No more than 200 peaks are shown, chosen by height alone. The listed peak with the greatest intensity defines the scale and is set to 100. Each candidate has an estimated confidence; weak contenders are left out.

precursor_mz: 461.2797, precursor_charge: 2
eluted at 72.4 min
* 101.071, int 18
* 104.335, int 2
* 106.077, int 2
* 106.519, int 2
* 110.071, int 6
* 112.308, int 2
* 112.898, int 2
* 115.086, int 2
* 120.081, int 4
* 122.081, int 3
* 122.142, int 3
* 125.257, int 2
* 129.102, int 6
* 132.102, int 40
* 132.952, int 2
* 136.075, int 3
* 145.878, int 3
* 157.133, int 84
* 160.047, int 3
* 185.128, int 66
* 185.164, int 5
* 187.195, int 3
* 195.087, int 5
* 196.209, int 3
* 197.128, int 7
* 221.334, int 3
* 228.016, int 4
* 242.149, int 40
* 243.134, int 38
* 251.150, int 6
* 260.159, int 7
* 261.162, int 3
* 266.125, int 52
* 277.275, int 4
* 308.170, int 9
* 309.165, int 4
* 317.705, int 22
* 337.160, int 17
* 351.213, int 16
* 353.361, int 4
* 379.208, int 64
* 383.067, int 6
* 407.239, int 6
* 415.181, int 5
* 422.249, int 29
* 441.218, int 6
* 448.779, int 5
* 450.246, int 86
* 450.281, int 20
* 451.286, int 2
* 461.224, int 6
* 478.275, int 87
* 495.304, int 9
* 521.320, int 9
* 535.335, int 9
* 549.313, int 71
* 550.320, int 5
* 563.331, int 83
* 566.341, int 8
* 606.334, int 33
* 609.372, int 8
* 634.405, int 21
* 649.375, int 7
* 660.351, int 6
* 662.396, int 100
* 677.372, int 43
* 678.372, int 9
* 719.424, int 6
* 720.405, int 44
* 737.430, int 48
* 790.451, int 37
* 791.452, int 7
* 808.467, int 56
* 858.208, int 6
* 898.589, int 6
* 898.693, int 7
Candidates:
- LAAGHLVQL (prob. 99%)
Monoisotopic mass: 920.5444 Da; Precursor mass error: +0.5 ppm; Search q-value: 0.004; Protein match: Lanosterol 14-alpha demethylase (CYP51A1, Q16850); Protein positions: 52-60; Order not shown by the fragments: A3-G4
Fragment matches:
132.102 → y1
260.159 → y2
609.372 → y5
737.430 → y7
808.467 → y8
185.128 → b2
450.246 → b5
563.331 → b6
662.396 → b7
790.451 → b8
242.149 → y2-H2O
243.134 → y2-NH3
720.405 → y7-NH3
157.133 → a2
422.249 → a5
535.335 → a6
634.405 → a7
195.087 → internal-GH
251.150 → internal-HL
266.125 → internal-AGH
308.170 → internal-GHL
337.160 → internal-AAGH
379.208 → internal-AGHL
407.239 → internal-GHLV
478.275 → internal-HLVQ
101.071 → imm. Q
110.071 → imm. H
791.452 → b8 13C

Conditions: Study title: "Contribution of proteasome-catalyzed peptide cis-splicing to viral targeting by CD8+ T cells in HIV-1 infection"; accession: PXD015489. Organism of origin: Homo sapiens. The sample: strain: CD4.221 HLA-C*03:03 transfectant; material: B cell line cells; treatment: HIV-1 NL4-3 infection; extract: HLA class I-bound peptides (W6/32 immunoprecipitation). No protease digestion was performed before the peptides were measured. These spectra were measured on Orbitrap Fusion Lumos.